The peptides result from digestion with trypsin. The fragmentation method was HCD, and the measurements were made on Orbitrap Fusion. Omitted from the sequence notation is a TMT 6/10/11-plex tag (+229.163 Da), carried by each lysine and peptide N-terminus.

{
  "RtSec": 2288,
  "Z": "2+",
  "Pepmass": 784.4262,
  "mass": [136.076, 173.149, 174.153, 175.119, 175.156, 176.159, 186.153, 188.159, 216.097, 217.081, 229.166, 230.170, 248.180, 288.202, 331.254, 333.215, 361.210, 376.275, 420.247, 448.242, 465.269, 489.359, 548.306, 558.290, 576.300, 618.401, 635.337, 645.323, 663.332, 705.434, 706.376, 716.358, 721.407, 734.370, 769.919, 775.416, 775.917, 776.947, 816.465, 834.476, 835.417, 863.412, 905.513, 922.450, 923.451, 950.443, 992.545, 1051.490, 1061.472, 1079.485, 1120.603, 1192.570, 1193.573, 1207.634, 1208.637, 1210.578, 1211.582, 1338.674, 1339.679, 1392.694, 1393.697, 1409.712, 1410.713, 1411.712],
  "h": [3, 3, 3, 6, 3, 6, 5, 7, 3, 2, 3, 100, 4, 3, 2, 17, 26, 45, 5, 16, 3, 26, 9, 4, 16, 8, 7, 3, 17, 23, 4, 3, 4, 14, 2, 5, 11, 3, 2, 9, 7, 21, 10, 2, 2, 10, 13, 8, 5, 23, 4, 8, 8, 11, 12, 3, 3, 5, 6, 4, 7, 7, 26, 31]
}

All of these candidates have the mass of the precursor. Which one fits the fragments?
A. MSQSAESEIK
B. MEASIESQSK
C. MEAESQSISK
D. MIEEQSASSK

Candidate A. Series b and y, matched ions: 18 for A, 4 for B, 4 for C and 4 for D.

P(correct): 0.99
Annotation:
  216.097 internal SQ
  217.081 internal ES
  230.170 intact tag
  333.215 a1+
  361.210 b1+
  376.275 y1+
  420.247 a2+
  448.242 b2+
  489.359 y2+
  548.306 a3+
  558.290 b3-H2O+
  576.300 b3+
  618.401 y3+
  635.337 a4+
  645.323 b4-H2O+
  663.332 b4+
  705.434 y4+
  706.376 a5+
  716.358 b5-H2O+
  734.370 b5+
  775.416 precursor-H2O++
  816.465 y5-H2O+
  834.476 y5+
  835.417 a6+
  863.412 b6+
  905.513 y6+
  922.450 a7+
  923.451 a7+ isotope
  950.443 b7+
  992.545 y7+
  1051.490 a8+
  1061.472 b8-H2O+
  1079.485 b8+
  1120.603 y8+
  1192.570 b9+
  1193.573 b9+ isotope
  1207.634 y9+
  1208.637 y9+ isotope